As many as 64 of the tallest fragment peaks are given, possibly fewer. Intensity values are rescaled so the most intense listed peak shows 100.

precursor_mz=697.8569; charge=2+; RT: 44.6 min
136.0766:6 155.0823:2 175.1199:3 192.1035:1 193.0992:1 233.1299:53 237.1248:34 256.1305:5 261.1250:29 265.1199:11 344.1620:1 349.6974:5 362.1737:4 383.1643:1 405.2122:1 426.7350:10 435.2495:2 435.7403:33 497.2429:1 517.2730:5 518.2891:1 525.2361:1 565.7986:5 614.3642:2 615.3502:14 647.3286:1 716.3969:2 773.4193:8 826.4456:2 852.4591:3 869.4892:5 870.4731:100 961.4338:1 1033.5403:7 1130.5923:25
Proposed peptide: TYPYPGTPITQ(+0.98)R [0.99]
Molecular formula: C64H95N15O20 | Monoisotopic mass: 1393.6878 Da | Protein match: F-box only protein 42 (FBXO42, Q6P3S6) | Residues: 108-119 | Species: Homo sapiens | Precursor neutral mass: 1393.699 Da | Order not fixed by the main ion series: P8-I9, T10-Q11
Marked peaks:
175.1199 y1
405.2122 y3
615.3502 y5
716.3969 y6
773.4193 y7
870.4731 y8
435.7403 y8 2+
1033.5403 y9
517.2730 y9 2+
1130.5923 y10
565.7986 y10 2+
647.3286 y11 2+
265.1199 b2
362.1737 b3
525.2361 b4
349.6974 y6-H2O 2+
852.4591 y8-H2O
426.7350 y8-H2O 2+
344.1620 b3-H2O
237.1248 a2
497.2429 a4
155.0823 internal-PG
233.1299 internal-YP-CO
256.1305 internal-PGT
261.1250 internal-YP
136.0766 imm. Y

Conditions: The origin of the sample is Homo sapiens. Proteins were cut into peptides with trypsin. For these spectra the fragmentation method was HCD.